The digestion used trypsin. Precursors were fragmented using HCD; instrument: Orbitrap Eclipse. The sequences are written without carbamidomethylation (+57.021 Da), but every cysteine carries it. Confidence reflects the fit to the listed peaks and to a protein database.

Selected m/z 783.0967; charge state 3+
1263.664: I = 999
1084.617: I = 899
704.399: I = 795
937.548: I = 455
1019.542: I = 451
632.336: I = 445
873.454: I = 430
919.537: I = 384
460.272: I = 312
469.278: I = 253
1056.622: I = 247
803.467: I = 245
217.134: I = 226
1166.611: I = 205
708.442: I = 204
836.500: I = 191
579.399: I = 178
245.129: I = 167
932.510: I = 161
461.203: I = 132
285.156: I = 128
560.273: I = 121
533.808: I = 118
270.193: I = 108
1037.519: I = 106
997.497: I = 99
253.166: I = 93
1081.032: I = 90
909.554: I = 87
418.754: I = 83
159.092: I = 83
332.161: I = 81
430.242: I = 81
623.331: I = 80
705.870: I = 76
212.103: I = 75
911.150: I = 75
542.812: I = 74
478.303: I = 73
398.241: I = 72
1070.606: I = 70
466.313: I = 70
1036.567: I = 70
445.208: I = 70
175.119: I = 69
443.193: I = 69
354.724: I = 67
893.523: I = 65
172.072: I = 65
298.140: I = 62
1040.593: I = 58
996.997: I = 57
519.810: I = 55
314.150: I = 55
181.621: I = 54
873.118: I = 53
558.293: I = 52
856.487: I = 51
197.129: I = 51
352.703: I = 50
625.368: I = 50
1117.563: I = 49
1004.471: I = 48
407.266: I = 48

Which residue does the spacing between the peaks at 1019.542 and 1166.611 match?
With a residue mass of 147.068, phenylalanine (F) matches the gap of 147.069.

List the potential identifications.
IRPVIEQTFPFSEVPEAFLK, very strong

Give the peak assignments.
y3 at 407.266, y4 at 478.303, y6 at 704.399, y6 2+ at 352.703, y7 at 803.467, y8 at 932.510, y9 at 1019.542, y10 at 1166.611, y11 at 1263.664, y11 2+ at 632.336, y12 2+ at 705.870, b2 at 270.193, b4 at 466.313, b5 at 579.399, b6 at 708.442, b6 2+ at 354.724, b7 at 836.500, b7 2+ at 418.754, b8 at 937.548, b8 2+ at 469.278, b9 at 1084.617, b9 2+ at 542.812, y11-H2O 2+ at 623.331, b2-NH3 at 253.166, b3-H2O 2+ at 175.119, b8-H2O at 919.537, b8-H2O 2+ at 460.272, b9-H2O 2+ at 533.808, a8 at 909.554, a9 at 1056.622, int. PV at 197.129, int. FP-CO at 217.134, int. FP at 245.129, int. PEA at 298.140, int. PFS-H2O at 314.150, int. PFS at 332.161, int. PEAF at 445.208, int. PFSE at 461.203, int. PEAFL at 558.293, int. PFSEV at 560.273

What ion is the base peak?
Ion: y11. m/z: 1263.664. Corresponds to the last 11 residues (PFSEVPEAFLK), charge 1+.

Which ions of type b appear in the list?
b2, b4, b5, b6, b7, b8 and b9.